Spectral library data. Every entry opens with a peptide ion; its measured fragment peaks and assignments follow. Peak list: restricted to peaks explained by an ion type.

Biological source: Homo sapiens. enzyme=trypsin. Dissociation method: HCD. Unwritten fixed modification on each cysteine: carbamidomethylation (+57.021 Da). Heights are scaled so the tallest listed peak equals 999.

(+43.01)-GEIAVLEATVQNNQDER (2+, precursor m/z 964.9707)
230.0764 85 b2
284.1969 17 int IAV
304.1607 116 y2
315.1654 87 a3
343.1603 444 b3
413.2388 30 int EIAV
414.1972 999 b4
419.1873 45 y3
513.2657 717 b5
547.2422 34 y4
626.3496 288 b6
661.2872 85 y5
755.3915 153 b7
758.3036 23 y6-NH3
775.3304 223 y6
826.4292 55 b8
885.3705 23 y7-H2O
886.3639 82 y7-NH3
903.3889 350 y7
909.4622 77 b9-H2O
1002.4572 216 y8
1008.5326 49 b10-H2O
1086.4766 32 y9-NH3
1103.5048 290 y9
1156.5327 28 y10-H2O
1157.5188 45 y10-NH3
1174.5413 290 y10
1285.5723 49 y11-H2O
1286.5603 56 y11-NH3
1303.5842 321 y11
1398.6592 34 y12-H2O
1399.6521 60 y12-NH3
1416.6689 312 y12
1498.7108 22 y13-NH3
1515.7363 87 y13
1586.7747 50 y14
Certainty: 99%

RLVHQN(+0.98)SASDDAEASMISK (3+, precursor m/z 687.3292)
129.1026 631 y1-H2O
130.0866 298 y1-NH3
147.1130 362 y1
234.1453 482 y2
317.6932 390 b5++
347.2246 254 y3
369.2623 376 b3
375.2061 813 b6++
409.7187 182 b7-H2O++
418.7214 244 b7++
454.2428 191 b8++
478.2717 162 y4
506.3212 999 b4
555.2742 239 b10++
565.3029 191 y5
612.7843 445 b11++
634.3796 324 b5
636.3397 322 y6
648.3027 242 b12++
681.3298 152 prec-H2O+++
681.6531 239 prec-NH3+++
712.8245 283 b13++
748.3457 214 b14++
749.4093 169 b6
765.3790 292 y7
782.8559 314 b15-H2O++
783.3552 335 b15-NH3++
791.8626 215 b15++
836.4250 289 b7
951.4361 215 y9
1066.4709 228 y10
1153.5081 273 y11
1311.5543 217 y13
Certainty: 99%

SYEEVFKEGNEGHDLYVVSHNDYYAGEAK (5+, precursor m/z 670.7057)
102.0552 72 Imm-E
110.0713 204 Imm-H
120.0807 154 Imm-F
129.1020 256 y1-H2O
130.0859 43 y1-NH3
136.0753 372 Imm-Y
147.1123 88 y1
200.1386 33 y2-H2O
201.1228 46 y2-NH3
207.1118 33 int YA-CO
218.1493 149 y2
223.1069 999 a2
231.0967 42 int EE-CO
235.1070 33 int YA
241.0809 38 int EE-H2O
251.1016 145 b2
259.0914 107 int EE
265.1179 35 int YE-CO
276.1705 52 int FK
293.1125 36 int YE
358.1605 39 int EEV
380.1441 28 b3
404.2134 40 y4
475.2499 53 y5
584.2548 56 y10++
627.7723 38 y11++
638.3149 38 y6
677.2968 48 y12++
801.3735 52 y7
808.3662 46 y14++
823.0331 39 y22+++
864.9064 29 y15++
865.4108 36 b7-H2O
865.7307 38 y23+++
914.7566 35 y24+++
916.4011 58 y8
922.4289 46 y16++
1030.4432 84 y9
1254.5393 31 y11
Certainty: 99%

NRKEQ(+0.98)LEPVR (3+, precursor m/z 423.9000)
175.1189 231 y1
186.1239 92 y3++
197.1301 35 int PV
215.1377 50 int Q(+0.98)L-CO
243.1327 36 int Q(+0.98)L
329.1700 41 b5++
371.2406 999 y3
371.7148 399 y6++
385.7101 65 b6++
399.2479 67 b3
417.8993 66 prec-H2O+++
418.2307 162 prec-NH3+++
482.2728 78 y4-H2O
500.2821 387 y4
613.3665 171 y5
639.3251 65 b5-H2O
657.3416 65 b5
742.4053 49 y6
Certainty: 95%